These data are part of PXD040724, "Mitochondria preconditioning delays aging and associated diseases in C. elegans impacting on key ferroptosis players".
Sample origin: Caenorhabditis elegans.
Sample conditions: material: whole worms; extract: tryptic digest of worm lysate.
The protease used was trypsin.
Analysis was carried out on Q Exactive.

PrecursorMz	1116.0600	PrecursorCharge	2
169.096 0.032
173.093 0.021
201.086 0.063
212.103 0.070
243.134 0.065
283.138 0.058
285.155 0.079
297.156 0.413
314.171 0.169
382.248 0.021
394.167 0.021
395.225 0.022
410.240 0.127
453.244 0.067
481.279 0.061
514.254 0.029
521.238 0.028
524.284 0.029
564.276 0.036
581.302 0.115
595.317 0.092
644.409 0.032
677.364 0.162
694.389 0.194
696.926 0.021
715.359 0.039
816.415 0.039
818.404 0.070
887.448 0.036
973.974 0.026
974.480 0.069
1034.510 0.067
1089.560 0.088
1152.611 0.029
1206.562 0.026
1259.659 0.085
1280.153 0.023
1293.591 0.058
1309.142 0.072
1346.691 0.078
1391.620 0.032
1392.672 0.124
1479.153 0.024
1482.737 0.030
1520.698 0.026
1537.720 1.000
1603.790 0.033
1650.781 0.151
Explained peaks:
715.359 y5
816.415 y6
887.448 y7
1034.510 y8
1206.562 y10
1293.591 y11
1537.720 y13
1650.781 y14
973.974 y17 2+
285.155 b3
453.244 b5
581.302 b6
694.389 b7
1520.698 y13-NH3
564.276 b6-NH3
677.364 b7-NH3
169.096 internal PA
173.093 internal AT
212.103 internal NP
283.138 internal NPA
297.156 internal PAQ
410.240 internal PAQI
Ranking:
  AVNPAQIPFSGDFATYEYLK (0.99)
Molecular formula: C105H151N23O31
Theoretical neutral mass: 2230.0946 Da
Error: +4.8 ppm
Share of listed intensity explained: 67%
Cleavages seen: 10 of 19
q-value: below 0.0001
From protein: Thioredoxin domain-containing protein (erp-44.1, Q304D5)
Protein positions: 226-245
Observed mass: 2230.105 Da
Residues whose order the peaks leave open: A1-N3, P4-A5, P8-F9, G11-D12, Y16-K20